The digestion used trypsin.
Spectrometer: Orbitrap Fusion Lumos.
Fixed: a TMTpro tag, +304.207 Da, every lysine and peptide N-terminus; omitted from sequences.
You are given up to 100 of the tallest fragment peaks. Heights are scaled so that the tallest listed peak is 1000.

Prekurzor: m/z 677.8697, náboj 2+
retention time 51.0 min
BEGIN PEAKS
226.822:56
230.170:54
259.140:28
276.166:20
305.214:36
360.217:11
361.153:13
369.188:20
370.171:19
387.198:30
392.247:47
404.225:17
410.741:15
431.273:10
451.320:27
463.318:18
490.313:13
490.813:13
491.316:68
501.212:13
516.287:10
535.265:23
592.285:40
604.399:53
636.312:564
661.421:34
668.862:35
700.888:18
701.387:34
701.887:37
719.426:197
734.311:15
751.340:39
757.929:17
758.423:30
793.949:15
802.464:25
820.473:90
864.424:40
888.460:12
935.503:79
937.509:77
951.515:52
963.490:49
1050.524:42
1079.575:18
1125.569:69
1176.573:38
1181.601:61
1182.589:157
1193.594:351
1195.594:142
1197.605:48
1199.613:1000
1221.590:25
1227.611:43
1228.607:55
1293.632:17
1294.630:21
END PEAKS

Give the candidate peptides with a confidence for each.
1. SVIDTMQTR (secure)

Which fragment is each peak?
y5+ = 636.312; b4+ = 719.426; b5+ = 820.473; b2+ = 491.316; b3+ = 604.399; b6+ = 951.515; y8+ = 963.490; b1+ = 392.247; y7+ = 864.424; y6+ = 751.340; cleaved tag = 305.214; precursor-H2O++ = 668.862; y3-NH3+ = 387.198; y2-NH3+ = 259.140; b5-H2O+ = 802.464; y4+ = 535.265; y2+ = 276.166; a2+ = 463.318; b7+ = 1079.575; y3+ = 404.225; y6-NH3+ = 734.311; int TMQ = 361.153

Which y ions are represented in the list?
y2, y3, y4, y5, y6, y7 and y8.